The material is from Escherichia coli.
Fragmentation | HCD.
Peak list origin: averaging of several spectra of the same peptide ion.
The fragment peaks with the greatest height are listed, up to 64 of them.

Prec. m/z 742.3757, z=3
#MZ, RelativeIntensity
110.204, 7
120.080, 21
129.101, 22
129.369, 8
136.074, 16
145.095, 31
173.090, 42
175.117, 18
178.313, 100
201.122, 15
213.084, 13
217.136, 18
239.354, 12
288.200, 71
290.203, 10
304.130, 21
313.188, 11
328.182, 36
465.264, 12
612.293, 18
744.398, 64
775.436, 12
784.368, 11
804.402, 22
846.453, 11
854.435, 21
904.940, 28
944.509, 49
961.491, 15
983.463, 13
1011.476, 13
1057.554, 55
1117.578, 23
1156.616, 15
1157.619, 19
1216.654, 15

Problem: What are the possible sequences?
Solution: TAMLTTFNEVNMKPIMDLR
Certainty: 0.99
Next best: none

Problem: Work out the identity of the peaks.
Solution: 120.08 (immonium F), 145.10 (a2), 173.09 (b2), 175.12 (y1), 288.20 (y2), 304.13 (b3), 744.40 (y6), 854.44 (y14++), 904.94 (y15++), 961.49 (y16++), 1117.58 (y9), 1216.65 (y10)

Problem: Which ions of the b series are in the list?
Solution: b2 and b3.

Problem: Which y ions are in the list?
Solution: y1, y2, y6, y9, y10, y14, y15 and y16.

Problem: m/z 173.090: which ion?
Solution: For m/z 173.090, the assignment is b2: the first 2 residues (TA), charge 1+.

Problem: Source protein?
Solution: Dihydrolipoyllysine-residue succinyltransferase component of 2-oxoglutarate dehydrogenase complex (sucB, P0AFG6), residues 199 to 217.